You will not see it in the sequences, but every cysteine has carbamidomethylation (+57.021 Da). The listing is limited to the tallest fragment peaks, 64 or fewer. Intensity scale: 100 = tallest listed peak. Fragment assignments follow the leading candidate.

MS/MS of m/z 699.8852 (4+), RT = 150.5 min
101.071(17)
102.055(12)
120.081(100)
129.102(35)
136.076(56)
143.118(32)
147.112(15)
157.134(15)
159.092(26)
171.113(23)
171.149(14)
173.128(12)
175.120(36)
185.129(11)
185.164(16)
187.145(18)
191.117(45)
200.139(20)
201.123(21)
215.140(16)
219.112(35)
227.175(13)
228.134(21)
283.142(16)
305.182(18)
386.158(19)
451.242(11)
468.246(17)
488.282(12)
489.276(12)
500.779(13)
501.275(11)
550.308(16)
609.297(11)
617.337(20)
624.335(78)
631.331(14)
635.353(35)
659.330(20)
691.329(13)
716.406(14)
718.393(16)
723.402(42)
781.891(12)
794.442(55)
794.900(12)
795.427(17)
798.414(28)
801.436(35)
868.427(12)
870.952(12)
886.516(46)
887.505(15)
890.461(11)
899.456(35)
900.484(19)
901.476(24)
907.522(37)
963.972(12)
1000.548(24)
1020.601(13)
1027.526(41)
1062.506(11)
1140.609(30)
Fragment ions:
ion	m/z
y1+ +K	147.112
y3+ +SA	305.182
y4+ +Y	468.246
y6+ +GV	624.335
y7+ +V	723.402
y8+ +A	794.442
y9+ +L	907.522
y10+ +L	1020.601
b2+ +AF	219.112
b9+	1062.506
b15++	781.891
y1-H2O+	129.102
y2-H2O+	200.139
y2-NH3+	201.123
b11-NH3++	609.297
b12-H2O++	659.330
a2+	191.117
internal-VA-CO	143.118
internal-LA-CO	157.134
internal-VA	171.113
internal-LA	185.129
internal-LT-CO	187.145
internal-LT	215.140
internal-LL	227.175
internal-VAG	228.134
F immonium	120.081
Y immonium	136.076
W immonium	159.092
Peptide: AFVTDWDKVTATVAGLTLLAVGVYSAK
Certainty: high, 90%
PTMs: none; Elemental formula: C130H206N30O38; Calculated monoisotopic mass: 2795.5109 Da; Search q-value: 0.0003; Source protein: ATPase family AAA domain-containing protein 3A (Atad3a, Q925I1); Protein positions: 238-264; Species: Mus musculus; Order not shown by the fragments: A1-F2, V3-V9, T10-G15, L16-T17, G22-V23, S25-A26
Probable second peptide in the scan: LPGQYSLAAVVLGLVQSLNR (3+, m/z 700.07): y1+ 175.120, y4+ 489.276, y5+ 617.337, y6+ 716.406, b9+ 901.476, b10+ 1000.548

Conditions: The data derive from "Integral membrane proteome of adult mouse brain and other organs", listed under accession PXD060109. Sample species: Mus musculus. Sample details: genotype: wild type; material: forebrain; extract: integral membrane fraction (carbonate-extracted); time: adult. The protease used was trypsin.